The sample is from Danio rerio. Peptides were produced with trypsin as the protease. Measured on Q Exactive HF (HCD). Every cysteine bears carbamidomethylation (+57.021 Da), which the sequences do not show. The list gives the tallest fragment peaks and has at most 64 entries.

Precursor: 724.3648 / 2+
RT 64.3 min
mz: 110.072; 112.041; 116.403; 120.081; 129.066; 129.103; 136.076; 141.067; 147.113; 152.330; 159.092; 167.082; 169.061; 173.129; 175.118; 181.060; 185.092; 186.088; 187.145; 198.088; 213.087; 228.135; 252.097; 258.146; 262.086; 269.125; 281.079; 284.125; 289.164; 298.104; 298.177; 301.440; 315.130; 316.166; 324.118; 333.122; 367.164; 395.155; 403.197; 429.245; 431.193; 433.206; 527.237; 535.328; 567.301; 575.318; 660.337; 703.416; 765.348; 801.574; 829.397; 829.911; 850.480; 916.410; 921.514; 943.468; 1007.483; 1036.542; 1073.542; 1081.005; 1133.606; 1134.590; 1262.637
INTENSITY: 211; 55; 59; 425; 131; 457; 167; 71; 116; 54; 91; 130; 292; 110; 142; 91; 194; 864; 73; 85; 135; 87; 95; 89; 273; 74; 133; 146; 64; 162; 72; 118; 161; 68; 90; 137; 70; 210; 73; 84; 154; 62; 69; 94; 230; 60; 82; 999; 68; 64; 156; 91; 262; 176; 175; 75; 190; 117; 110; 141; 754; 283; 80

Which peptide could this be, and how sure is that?
GQEPDAFPAFLQK
Estimated confidence: very high

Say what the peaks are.
Imm-F: 120.081
y1-18: 129.103
y1: 147.113
b2-17: 169.061
int(PD-28): 185.092
b2: 186.088
int(PD): 213.087
y2-17: 258.146
int(PDA): 284.125
b3-17: 298.104
b3: 315.130
int(AFP): 316.166
b4-17: 395.155
int(PDAF): 431.193
y4: 535.328
y10^2: 567.301
y6: 703.416
y7: 850.480
y8: 921.514
y9: 1036.542
y10: 1133.606
y11: 1262.637

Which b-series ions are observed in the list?
b2 and b3.